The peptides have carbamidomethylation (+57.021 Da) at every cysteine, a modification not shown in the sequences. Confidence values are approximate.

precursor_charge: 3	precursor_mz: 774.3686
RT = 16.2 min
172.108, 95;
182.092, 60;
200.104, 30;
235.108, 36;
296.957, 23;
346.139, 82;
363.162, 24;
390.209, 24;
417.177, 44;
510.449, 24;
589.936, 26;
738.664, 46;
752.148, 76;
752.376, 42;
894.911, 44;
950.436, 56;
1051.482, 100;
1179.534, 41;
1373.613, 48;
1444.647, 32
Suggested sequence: QAYAVSEKAGHQTSAESWGTGR (90%)
Modifications: none; Elemental formula: C98H149N31O35; Theoretical neutral mass: 2320.0832 Da; Cleavages seen: 9 of 21; Residues whose order the peaks leave open: Q1-A2, A4-V5, S6-K8, G10-H11, S14-W18, G19-R22
Fragment annotation: 172.108 [a2], 182.092 [b2-H2O], 200.104 [b2], 235.108 [AY internal], 346.139 [b3-NH3], 363.162 [b3], 390.209 [y4], 417.177 [b4-NH3], 894.911 [y17 2+], 950.436 [y9], 1051.482 [y10], 1179.534 [y11], 1373.613 [y13], 1444.647 [y14]

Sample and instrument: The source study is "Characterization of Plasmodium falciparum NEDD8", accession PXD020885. Sample from Saccharomyces cerevisiae. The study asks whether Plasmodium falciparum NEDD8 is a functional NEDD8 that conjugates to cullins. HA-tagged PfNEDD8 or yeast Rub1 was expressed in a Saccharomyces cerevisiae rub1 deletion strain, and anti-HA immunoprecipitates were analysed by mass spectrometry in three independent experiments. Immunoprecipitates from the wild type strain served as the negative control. Sample conditions: strain: BY4741; material: anti-HA immunoprecipitate of cell lysate; genotype: wild type; treatment: anti-HA immunoprecipitation; medium: YPD; extract: in-gel tryptic digest. Proteolysis was carried out with trypsin. The instrument in this experiment was Q Exactive HF; ions were fragmented by HCD.